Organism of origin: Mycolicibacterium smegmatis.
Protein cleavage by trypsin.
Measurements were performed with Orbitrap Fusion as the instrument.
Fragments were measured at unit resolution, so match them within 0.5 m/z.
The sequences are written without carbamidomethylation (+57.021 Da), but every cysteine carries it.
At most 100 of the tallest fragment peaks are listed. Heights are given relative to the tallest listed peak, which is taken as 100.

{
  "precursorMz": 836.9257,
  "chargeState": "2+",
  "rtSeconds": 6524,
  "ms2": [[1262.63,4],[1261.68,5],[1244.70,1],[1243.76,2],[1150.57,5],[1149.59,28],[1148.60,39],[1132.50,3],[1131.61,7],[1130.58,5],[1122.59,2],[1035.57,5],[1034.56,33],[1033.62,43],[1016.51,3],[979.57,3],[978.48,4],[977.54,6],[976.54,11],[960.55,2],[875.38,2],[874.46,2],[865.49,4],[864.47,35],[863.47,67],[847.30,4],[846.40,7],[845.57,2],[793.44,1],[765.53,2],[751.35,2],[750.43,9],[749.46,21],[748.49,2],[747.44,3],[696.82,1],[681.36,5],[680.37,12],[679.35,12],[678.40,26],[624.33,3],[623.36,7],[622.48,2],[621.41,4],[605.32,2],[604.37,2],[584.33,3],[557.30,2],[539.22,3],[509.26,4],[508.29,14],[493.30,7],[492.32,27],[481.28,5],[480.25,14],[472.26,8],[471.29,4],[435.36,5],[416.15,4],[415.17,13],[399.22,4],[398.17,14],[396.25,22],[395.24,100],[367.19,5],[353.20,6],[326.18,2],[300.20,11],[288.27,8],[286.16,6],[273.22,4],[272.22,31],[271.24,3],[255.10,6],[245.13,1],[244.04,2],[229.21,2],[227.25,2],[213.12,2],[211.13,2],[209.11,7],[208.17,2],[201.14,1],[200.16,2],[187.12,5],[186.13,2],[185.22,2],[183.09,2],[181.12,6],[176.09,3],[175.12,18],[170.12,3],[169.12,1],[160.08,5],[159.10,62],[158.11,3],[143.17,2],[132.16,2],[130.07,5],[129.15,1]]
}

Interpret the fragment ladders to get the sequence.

The precursor at m/z 836.9257, charge 2+, has a neutral mass of 1671.837 Da.

y series, C-terminal end first, starting from the mass of water plus a proton (19.018):
y1 175.12: +156.10 = R
y2 288.27: +113.15 = L/I
y3 435.36: +147.09 = F
y4 492.32: +56.96 = G
y5 621.41: +129.09 = E
y6 678.40: +56.99 = G
y7 749.46: +71.06 = A
y8 863.47: +114.01 = N
y9 976.54: +113.07 = L/I
y10 1033.62: +57.08 = G
y11 1148.60: +114.98 = D
y12 1261.68: +113.08 = L/I
Mass difference, last y ion to MH+: 411.16 = a gap that this step does not resolve

What the steps support is [gap 411.16]LDGLNAGEGFLR; they leave the rest open. L = Leu or Ile.

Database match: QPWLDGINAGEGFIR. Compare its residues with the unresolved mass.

QPW accounts for the 411.16 gap (calc. 411.191).
Calculated mass 1671.837 Da; observed 1671.837 Da.

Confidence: 99%
Annotated peaks:
| m/z | ion |
|---|---|
| 175.12 | y1 |
| 288.27 | y2 |
| 435.36 | y3 |
| 492.32 | y4 |
| 621.41 | y5 |
| 678.40 | y6 |
| 749.46 | y7 |
| 863.47 | y8 |
| 976.54 | y9 |
| 1033.62 | y10 |
| 1148.60 | y11 |
| 1261.68 | y12 |
| 158.11 | y1-17 |
| 271.24 | y2-17 |
| 846.40 | y8-17 |
| 1016.51 | y10-17 |
| 1130.58 | y11-18 |
| 1131.61 | y11-17 |
| 1243.76 | y12-18 |
| 208.17 | b2-18 |
| 209.11 | b2-17 |
| 395.24 | b3-17 |
| 508.29 | b4-17 |
| 623.36 | b5-17 |
| 480.25 | y9-18^2 or y9-17^2 |
| 159.10 | immonium W |
| 396.25 | b3-17 isotope |
| 493.30 | y4 isotope |
| 509.26 | b4-17 isotope |
| 624.33 | b5-17 isotope |
| 750.43 | y7 isotope |
| 847.30 | y8-17 isotope |
| 864.47 | y8 isotope |
| 1034.56 | y10 isotope |
| 1132.50 | y11-17 isotope |
| 1149.59 | y11 isotope |
| 1262.63 | y12 isotope |